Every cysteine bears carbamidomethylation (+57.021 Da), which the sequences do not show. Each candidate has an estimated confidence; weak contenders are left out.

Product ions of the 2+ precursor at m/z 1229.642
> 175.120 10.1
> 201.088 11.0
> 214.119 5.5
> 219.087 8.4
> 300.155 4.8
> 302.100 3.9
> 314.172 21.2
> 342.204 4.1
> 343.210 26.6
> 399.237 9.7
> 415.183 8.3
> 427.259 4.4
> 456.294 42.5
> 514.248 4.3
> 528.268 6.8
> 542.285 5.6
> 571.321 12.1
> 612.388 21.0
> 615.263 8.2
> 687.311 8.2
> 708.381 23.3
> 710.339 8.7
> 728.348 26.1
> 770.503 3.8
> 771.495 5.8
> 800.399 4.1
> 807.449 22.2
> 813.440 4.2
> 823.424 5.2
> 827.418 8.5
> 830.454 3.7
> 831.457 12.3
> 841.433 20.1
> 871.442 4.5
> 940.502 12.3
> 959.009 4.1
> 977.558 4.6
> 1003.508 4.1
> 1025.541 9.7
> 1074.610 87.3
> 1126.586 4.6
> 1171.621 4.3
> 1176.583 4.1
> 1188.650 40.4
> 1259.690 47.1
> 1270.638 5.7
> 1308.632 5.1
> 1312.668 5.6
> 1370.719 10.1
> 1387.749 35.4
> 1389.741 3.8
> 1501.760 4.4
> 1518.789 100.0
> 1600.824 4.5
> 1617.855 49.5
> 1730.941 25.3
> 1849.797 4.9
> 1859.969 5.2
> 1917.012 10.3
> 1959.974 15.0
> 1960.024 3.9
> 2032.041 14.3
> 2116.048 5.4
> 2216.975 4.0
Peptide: AELLDGELVMQANPGIVHDLPAR
Confidence in the match: 0.99
Elemental formula: C107H176N30O34S; Intensity explained: 80%; Backbone bonds with an ion: 19 of 22; Species: Streptomyces rimosus; Observed mass: 2457.269 Da; Residues whose order the peaks leave open: A1-E2, G15-I16, P21-A22
Assignments:
175.120: y1
201.088: b2
300.155: int GEL
302.100: int DGE
314.172: b3
342.204: int LLD
343.210: y3
415.183: int LDGE
427.259: b4
456.294: y4
542.285: b5
571.321: y5
708.381: y6
710.339: b7-H2O
728.348: b7
807.449: y7
813.440: a8
823.424: b8-H2O
841.433: b8
940.502: b9
959.009: y18++
977.558: y9
1074.610: y10
1171.621: y11-NH3
1188.650: y11
1259.690: y12
1270.638: b12
1370.719: y13-NH3
1387.749: y13
1501.760: y14-NH3
1518.789: y14
1600.824: y15-NH3
1617.855: y15
1730.941: y16
1859.969: y17
1917.012: y18
2032.041: y19

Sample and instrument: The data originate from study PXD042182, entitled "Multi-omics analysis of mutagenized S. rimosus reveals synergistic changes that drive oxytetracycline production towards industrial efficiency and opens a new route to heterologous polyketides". Organism: Streptomyces rimosus subsp. rimosus. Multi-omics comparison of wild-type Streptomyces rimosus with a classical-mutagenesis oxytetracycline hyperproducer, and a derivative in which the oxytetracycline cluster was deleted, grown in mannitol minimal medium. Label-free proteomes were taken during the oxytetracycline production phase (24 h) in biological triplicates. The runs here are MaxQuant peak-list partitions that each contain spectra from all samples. Experimental condition: material: cells. Protease: trypsin. Mass spectrometer used: Q Exactive HF. Fragment m/z values are singly charged equivalents where a charge could be assigned, and as recorded otherwise.